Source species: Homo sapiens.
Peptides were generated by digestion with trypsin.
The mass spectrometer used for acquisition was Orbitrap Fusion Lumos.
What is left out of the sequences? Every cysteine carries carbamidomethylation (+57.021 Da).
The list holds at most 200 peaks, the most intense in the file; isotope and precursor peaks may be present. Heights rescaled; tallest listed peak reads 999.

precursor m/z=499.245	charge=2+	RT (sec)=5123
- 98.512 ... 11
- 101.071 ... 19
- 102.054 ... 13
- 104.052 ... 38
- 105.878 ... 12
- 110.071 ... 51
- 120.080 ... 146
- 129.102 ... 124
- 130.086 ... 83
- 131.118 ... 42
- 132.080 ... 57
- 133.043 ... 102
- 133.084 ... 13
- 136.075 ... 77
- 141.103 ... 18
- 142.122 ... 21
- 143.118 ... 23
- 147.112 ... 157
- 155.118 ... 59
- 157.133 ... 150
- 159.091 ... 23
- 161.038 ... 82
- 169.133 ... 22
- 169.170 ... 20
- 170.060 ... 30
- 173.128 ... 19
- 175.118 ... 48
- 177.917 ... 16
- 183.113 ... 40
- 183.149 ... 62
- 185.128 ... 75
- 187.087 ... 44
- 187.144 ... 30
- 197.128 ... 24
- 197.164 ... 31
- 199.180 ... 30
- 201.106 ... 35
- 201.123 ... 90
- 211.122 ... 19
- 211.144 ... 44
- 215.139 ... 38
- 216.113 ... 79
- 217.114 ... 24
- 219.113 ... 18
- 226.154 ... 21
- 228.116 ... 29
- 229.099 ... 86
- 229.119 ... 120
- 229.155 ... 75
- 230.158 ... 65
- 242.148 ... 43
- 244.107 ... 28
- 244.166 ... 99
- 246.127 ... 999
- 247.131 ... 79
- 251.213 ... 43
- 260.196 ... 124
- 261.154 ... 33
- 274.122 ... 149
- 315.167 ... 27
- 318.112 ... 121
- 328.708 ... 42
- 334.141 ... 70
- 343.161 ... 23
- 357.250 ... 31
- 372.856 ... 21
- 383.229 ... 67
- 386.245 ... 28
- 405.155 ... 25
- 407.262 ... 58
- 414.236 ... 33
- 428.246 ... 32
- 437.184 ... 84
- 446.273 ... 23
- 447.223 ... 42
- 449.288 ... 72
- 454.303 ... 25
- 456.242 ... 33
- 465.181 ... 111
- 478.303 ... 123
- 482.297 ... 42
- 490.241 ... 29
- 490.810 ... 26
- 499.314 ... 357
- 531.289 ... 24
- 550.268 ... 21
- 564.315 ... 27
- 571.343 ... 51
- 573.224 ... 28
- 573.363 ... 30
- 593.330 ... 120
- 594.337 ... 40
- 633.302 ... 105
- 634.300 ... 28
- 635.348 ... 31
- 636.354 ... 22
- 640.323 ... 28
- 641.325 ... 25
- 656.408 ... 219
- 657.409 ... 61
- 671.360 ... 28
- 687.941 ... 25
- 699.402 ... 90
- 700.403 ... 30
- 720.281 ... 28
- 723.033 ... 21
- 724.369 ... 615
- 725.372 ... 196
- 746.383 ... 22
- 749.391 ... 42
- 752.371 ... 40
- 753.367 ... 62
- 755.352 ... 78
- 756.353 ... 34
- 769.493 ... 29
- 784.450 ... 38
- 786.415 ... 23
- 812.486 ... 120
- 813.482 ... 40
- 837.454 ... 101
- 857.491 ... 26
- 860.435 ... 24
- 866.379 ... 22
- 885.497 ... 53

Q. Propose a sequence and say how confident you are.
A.
1. CIMDAFIK - confident

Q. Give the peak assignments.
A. y1+ (147.112), y2+ (260.196), y3+ (407.262), y4+ (478.303), y5+ (593.330), y6+ (724.369), y7+ (837.454), b2+ (274.122), y1-H2O+ (129.102), y1-NH3+ (130.086), b6-H2O+ (720.281), a1+ (133.043), a2+ (246.127), precursor-H2O++ (490.241), int AF (219.113), int MDA (318.112), int DAF (334.141), int DAFI (447.223), int MDAF (465.181), immonium M (104.052), immonium F (120.080), a2+ 13C (247.131), y5+ 13C (594.337), y6+ 13C (725.372)

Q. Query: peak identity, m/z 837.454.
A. mz=837.454; ion=y7+; description=the last 7 residues (IMDAFIK), charge 1+

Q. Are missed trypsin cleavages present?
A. No missed sites.